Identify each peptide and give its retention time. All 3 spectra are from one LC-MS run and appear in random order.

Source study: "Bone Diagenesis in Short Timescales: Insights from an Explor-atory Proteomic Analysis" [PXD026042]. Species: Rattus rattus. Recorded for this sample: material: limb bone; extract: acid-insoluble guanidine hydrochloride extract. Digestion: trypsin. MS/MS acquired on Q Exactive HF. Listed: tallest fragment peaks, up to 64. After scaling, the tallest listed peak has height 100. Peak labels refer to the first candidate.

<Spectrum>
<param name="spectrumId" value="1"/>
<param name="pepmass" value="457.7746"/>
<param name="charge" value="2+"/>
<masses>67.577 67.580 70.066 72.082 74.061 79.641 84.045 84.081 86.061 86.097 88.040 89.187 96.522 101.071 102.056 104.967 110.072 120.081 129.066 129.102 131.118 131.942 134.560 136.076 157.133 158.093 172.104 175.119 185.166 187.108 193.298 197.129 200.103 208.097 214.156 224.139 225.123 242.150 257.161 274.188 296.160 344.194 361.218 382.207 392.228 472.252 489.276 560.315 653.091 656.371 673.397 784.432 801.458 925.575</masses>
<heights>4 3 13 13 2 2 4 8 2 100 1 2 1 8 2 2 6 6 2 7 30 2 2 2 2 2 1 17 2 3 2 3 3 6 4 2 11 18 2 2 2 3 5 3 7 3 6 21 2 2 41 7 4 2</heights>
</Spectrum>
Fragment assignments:
175.12 y(1) +R
274.19 y(2) +V
361.22 y(3) +S
489.28 y(4) +Q
560.32 y(5) +A
673.40 y(6) +L
801.46 y(7) +Q
242.15 b(2) +LQ
158.09 y(1)-17
257.16 y(2)-17
344.19 y(3)-17
472.25 y(4)-17
656.37 y(6)-17
784.43 y(7)-17
392.23 y(7)-18^2+
224.14 b(2)-18
225.12 b(2)-17
214.16 a(2)
187.11 internal SV
200.10 internal AQ
72.08 imm. V
84.05 imm. Q-17
86.10 imm. L/I
101.07 imm. Q
ID: LQLAQSVR
Match probability: 99%
Retention time: 28.7 min

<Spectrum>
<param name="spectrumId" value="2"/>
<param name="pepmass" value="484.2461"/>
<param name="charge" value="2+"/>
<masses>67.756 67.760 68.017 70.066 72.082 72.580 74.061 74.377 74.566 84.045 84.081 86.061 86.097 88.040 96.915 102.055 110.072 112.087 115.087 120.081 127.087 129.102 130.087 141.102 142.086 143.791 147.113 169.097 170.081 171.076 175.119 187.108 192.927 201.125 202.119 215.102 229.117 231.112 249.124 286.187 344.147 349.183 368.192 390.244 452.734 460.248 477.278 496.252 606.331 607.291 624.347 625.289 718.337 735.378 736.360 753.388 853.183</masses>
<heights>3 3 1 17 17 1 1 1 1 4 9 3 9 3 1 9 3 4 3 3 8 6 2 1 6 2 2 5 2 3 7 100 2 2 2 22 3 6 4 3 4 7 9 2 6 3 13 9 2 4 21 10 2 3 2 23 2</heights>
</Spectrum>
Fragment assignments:
147.11 y(1) +K
390.24 y(3) +SR
477.28 y(4) +S
624.35 y(5) +F
753.39 y(6) +E
215.10 b(2) +DV
344.15 b(3) +E
129.10 y(1)-18
130.09 y(1)-17
286.19 y(2)-17
460.25 y(4)-17
606.33 y(5)-18
735.38 y(6)-18
736.36 y(6)-17
368.19 y(6)-18^2+
88.04 a(1)
187.11 a(2)
201.13 internal VE-28
229.12 internal VE
72.08 imm. V
84.05 imm. E-18
84.08 imm. K-17
102.06 imm. E
112.09 imm. R-17
120.08 imm. F
ID: DVEFSSRK
Match probability: 99%
Retention time: 14.8 min

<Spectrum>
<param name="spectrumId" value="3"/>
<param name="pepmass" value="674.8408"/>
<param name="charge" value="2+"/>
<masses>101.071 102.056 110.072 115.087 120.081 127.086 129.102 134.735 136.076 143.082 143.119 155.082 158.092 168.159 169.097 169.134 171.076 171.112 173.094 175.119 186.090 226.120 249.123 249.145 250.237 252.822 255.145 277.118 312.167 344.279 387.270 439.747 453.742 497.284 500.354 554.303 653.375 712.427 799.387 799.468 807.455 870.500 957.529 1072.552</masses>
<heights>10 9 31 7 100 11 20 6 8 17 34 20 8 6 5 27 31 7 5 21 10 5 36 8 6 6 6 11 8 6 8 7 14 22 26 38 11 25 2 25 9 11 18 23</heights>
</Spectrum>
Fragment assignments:
175.12 y(1) +R
387.27 y(3) +LV
500.35 y(4) +L
712.43 y(6) +PD
799.47 y(7) +S
870.50 y(8) +A
957.53 y(9) +S
1072.55 y(10) +D
277.12 b(2) +FE
158.09 y(1)-17
249.12 a(2)
102.06 imm. E
120.08 imm. F
ID: FEDSASPDLLVR
Match probability: 99%
Retention time: 45.1 min